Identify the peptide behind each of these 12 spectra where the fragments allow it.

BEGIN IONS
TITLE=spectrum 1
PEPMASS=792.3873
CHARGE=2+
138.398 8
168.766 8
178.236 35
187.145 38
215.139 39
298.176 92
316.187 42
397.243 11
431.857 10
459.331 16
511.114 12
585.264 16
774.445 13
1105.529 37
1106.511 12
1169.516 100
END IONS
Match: LTTYYMGLTTYEK
Certainty: 90%
Formula: C73H110N14O23S
Monoisotopic mass: 1582.7589 Da
Protein: SFRICE_037763 (SFRICE_037763, A0A2H1VM16)
Organism: Spodoptera frugiperda
Labelled peaks:
a2 187.15
b2 215.14
b3-H2O 298.18
b3 316.19
y9 1105.53

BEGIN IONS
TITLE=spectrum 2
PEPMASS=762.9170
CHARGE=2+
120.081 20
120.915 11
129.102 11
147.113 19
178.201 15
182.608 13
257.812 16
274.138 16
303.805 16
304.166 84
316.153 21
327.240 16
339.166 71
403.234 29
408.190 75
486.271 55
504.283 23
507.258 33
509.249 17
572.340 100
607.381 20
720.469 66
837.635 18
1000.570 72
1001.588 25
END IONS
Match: [Gln->pyro-Glu]-QLNSVSEVLPTLNK
Certainty: 90%
Formula: C67H113N17O23
Monoisotopic mass: 1523.8195 Da
Protein: Uncharacterized protein LOC113497858 (LOC113497858, A0A7E5VZ84)
Organism: Trichoplusia ni
Labelled peaks:
y1-H2O 129.10
y1 147.11
internal-SVS 274.14
internal-VSE 316.15
b3 339.17
b4-H2O 408.19
b5-H2O 507.26
y5 572.34
y9 1000.57

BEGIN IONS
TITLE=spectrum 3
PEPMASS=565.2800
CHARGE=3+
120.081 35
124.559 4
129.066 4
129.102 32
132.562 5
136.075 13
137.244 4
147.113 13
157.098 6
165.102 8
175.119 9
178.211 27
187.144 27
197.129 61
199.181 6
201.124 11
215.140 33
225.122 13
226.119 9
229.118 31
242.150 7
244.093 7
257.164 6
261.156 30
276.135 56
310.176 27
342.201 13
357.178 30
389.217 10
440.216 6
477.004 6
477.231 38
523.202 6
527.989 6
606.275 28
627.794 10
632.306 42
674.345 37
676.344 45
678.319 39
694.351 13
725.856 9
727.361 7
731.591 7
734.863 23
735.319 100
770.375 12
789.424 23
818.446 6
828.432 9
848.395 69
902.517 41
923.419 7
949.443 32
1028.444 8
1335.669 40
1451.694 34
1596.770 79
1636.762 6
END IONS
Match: FQIQDITIEETDNK
Certainty: 99%
Formula: C73H116N18O28
Monoisotopic mass: 1692.8206 Da
Labelled peaks:
Imm-F 120.08
y1-H2O 129.10
y1 147.11
y2 261.16
b2 276.14
internal-IQD 357.18
b3 389.22
y4 477.23
y5 606.28
b5 632.31
y6 735.32
b7-H2O 828.43
y7 848.40
y8 949.44

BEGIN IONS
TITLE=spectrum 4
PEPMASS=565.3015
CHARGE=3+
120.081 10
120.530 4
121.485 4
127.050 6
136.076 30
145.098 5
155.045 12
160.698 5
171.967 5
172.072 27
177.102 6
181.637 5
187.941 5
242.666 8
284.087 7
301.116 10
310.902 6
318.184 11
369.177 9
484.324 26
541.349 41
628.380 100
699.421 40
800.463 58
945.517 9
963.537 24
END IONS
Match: GNELGFLYTASGPLVR
Certainty: 99%
Formula: C77H120N20O23
Monoisotopic mass: 1692.8835 Da
Labelled peaks:
Imm-F 120.08
Imm-Y 136.08
b2-NH3 155.05
b2 172.07
y4 2+ 242.67
b3-NH3 284.09
b3 301.12
internal-LGF 318.18
y4 484.32
y5 541.35
y6 628.38
y7 699.42
y8 800.46
y9-H2O 945.52
y9 963.54

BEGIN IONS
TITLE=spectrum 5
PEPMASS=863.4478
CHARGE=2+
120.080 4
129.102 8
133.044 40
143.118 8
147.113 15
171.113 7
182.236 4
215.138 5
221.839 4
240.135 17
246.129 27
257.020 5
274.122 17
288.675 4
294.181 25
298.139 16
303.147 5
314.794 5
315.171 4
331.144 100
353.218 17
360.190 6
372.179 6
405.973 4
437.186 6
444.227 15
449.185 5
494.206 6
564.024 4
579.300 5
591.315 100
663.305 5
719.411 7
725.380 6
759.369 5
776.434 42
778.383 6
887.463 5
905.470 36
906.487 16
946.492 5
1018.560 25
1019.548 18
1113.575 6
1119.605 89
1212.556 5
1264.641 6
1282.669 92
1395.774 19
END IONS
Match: GIC[Carbamidomethyl]LYTLEGKPAEFK
Certainty: 99%
Formula: C79H124N18O23S
Monoisotopic mass: 1724.8807 Da
Labelled peaks:
Imm-F 120.08
y1-H2O 129.10
Imm-C(cam) 133.04
a2 143.12
y1 147.11
b2 171.11
internal-TL 215.14
internal-IC[Carbamidomethyl]-CO 246.13
internal-IC[Carbamidomethyl] 274.12
y2 294.18
internal-PAE 298.14
a3 303.15
b3 331.14
internal-C[Carbamidomethyl]LY 437.19
b4 444.23
y5 591.32
y6 719.41
y7 776.43
y8-H2O 887.46
y8 905.47
y9 1018.56
y10 1119.61
y11 1282.67

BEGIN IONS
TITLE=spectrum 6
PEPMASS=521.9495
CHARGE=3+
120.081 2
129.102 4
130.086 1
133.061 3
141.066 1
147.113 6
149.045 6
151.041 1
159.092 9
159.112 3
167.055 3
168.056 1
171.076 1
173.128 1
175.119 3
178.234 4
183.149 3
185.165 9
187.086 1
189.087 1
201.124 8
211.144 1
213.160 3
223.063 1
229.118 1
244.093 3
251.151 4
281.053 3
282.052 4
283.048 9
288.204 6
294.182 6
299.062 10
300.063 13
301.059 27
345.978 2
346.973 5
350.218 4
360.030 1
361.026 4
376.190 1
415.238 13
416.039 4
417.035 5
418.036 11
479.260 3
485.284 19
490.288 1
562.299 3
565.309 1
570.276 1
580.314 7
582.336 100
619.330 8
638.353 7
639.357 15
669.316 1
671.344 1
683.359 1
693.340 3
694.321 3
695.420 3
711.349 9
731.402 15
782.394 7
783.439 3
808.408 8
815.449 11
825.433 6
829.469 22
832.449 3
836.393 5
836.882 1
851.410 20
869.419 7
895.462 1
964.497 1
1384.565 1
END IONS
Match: IHVETMASLPPNVR
Certainty: 99%
Formula: C68H114N20O20S
Monoisotopic mass: 1562.8239 Da
Protein: Nucleosome assembly protein 1-like 1 isoform X1 (LOC113499831, A0A7E5W7I0)
Organism: Trichoplusia ni
Labelled peaks:
y1 175.12
b2 251.15
b3 350.22
b4 479.26
y4 485.28
b5-H2O 562.30
y5-NH3 565.31
b5 580.31
y5 582.34
a6 683.36
b6-H2O 693.34
y6 695.42
b6 711.35
b7 782.39
b8-H2O 851.41
b8 869.42
b9-H2O 964.50

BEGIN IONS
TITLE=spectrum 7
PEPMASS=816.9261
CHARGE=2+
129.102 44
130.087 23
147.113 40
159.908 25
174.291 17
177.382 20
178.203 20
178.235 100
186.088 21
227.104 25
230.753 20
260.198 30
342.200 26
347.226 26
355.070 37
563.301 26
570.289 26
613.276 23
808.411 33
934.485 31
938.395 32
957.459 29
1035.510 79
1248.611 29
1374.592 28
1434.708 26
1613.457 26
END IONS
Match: KAGQNVTEELSESIK
Certainty: 99%
Formula: C68H117N19O27
Monoisotopic mass: 1631.8366 Da
Labelled peaks:
y1-H2O 129.10
y1-NH3 130.09
y1 147.11
internal-GQ 186.09
y2 260.20
y3 347.23
y5 563.30
b11-H2O 2+ 570.29
precursor-NH3 2+ 808.41
y8 934.49
b9 957.46
y9 1035.51
y11 1248.61

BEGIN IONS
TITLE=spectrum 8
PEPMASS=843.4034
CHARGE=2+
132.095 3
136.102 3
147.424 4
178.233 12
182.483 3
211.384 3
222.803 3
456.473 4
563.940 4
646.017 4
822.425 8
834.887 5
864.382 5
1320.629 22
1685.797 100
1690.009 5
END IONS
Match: HIDGQPTDSGSRPYR
Certainty: 60%
Other candidates: something else 40%
Labelled peaks:
y7 822.43
precursor-NH3 2+ 834.89
b8 864.38
y12 1320.63
precursor 1685.80

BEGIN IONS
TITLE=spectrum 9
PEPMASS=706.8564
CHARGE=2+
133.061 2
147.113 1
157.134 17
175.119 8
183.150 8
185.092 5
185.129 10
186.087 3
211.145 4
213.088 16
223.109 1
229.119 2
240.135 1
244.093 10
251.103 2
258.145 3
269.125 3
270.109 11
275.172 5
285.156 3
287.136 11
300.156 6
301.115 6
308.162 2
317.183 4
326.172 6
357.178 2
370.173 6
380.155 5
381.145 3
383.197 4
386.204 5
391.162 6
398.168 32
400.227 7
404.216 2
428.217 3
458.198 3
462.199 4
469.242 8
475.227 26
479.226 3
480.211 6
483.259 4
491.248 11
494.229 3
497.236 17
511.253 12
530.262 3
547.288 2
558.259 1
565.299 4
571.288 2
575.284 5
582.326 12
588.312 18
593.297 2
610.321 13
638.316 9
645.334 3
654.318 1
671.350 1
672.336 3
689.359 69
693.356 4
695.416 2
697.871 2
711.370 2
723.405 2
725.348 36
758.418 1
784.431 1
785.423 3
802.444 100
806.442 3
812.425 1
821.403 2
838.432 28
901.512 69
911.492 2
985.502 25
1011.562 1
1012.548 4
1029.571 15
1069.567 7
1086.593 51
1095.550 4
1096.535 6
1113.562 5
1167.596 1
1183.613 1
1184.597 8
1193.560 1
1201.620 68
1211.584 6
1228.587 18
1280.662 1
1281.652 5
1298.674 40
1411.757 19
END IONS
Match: ALDQFISFSEQK
Certainty: 99%
Formula: C64H97N15O21
Monoisotopic mass: 1411.6983 Da
Labelled peaks:
y1 147.11
a2 157.13
b2 185.13
y2-NH3 258.15
y2 275.17
b3 300.16
internal-LDQ 357.18
y3-H2O 386.20
internal-DQF 391.16
y3 404.22
b4 428.22
y4 491.25
a5 547.29
b5-NH3 558.26
b5 575.28
y5 638.32
y6 725.35
y7-NH3 821.40
y7 838.43
y8 985.50
y9-H2O 1095.55
y9-NH3 1096.54
y9 1113.56
y10 1228.59

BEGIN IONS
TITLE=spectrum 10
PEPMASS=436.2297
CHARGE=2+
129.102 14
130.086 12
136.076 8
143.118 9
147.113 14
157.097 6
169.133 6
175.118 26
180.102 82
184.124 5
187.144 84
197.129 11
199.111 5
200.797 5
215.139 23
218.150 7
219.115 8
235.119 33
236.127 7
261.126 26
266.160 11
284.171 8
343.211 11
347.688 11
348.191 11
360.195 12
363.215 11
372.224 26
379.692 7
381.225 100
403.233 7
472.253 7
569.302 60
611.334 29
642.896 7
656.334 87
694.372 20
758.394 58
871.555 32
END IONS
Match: IM[Oxidation]VMPHK
Certainty: 99%
Formula: C38H66N10O9S2
Monoisotopic mass: 870.4456 Da
Protein: Zinc finger CCHC domain-containing protein 24-like (LOC113497484, A0A7E5VWZ5)
Organism: Trichoplusia ni
Labelled peaks:
y1-H2O 129.10
y1-NH3 130.09
y1 147.11
b2-CH4SO 197.13
b2 261.13
y2-H2O 266.16
y2 284.17
y6-CH4SO 2+ 347.69
b3 360.20
y3-H2O 363.22
y6 2+ 379.69
y3 381.23
y5 611.33
y6-CH4SO 694.37

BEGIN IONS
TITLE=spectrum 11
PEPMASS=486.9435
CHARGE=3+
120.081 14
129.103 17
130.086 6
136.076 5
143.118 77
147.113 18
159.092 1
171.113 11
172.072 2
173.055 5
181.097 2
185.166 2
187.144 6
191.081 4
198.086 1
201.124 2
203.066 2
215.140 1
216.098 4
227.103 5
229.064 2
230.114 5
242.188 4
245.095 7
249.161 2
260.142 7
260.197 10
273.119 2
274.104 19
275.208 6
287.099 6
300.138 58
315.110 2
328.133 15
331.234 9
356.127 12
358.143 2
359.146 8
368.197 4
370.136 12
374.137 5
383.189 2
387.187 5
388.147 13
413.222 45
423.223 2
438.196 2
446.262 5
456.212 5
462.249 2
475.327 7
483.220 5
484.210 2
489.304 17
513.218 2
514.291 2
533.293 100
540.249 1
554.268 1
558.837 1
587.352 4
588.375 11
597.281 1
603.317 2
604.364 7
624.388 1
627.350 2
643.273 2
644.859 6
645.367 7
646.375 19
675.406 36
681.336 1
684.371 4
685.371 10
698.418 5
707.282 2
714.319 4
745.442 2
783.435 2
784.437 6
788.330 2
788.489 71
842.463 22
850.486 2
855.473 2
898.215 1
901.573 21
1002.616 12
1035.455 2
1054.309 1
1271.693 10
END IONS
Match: GIDGNTILAESLKK
Certainty: 99%
Formula: C63H111N17O22
Monoisotopic mass: 1457.8090 Da
Labelled peaks:
y1-H2O 129.10
y1-NH3 130.09
a2 143.12
y1 147.11
b2 171.11
internal-GNT 273.12
y2 275.21
internal-DGN 287.10
internal-DGNT 388.15
y4 475.33
b6-H2O 540.25
y10 2+ 558.84
y11 2+ 587.35
y5 604.36
y12 2+ 644.86
y6 675.41
y7 788.49
y8 901.57
y9 1002.62
y12-NH3 1271.69

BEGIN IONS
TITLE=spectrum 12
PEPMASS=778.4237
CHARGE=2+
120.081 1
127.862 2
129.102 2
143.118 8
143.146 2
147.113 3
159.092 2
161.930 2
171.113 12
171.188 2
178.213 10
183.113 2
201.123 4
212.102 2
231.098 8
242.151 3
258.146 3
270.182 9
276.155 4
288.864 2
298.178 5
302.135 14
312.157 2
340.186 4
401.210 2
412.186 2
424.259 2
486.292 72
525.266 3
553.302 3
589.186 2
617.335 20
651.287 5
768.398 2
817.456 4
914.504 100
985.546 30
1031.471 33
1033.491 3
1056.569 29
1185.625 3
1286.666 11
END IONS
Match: GLVTEAAPSIMPLEK
Certainty: 99%
Formula: C69H118N16O22S
Monoisotopic mass: 1554.8327 Da
Protein: E3 ubiquitin-protein ligase RNF10 (LOC113491708, A0A7E5V8P1)
Organism: Trichoplusia ni
Labelled peaks:
y1-H2O 129.10
a2 143.12
y1 147.11
b2 171.11
internal-VT-H2O 183.11
internal-VT 201.12
internal-TE 231.10
y2-H2O 258.15
b3 270.18
y2 276.16
internal-PSI 298.18
internal-TEA 302.14
internal-PLE 340.19
y4 486.29
b6-H2O 553.30
y5 617.34
y7 817.46
y8 914.50
y9 985.55
y10 1056.57
y11 1185.63
y12 1286.67

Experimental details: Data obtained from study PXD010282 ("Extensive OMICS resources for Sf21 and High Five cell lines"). Species in the dataset: Spodoptera frugiperda and Trichoplusia ni. Protease: trypsin. Fragment peaks have been charge-reduced to 1+ wherever their charge could be determined.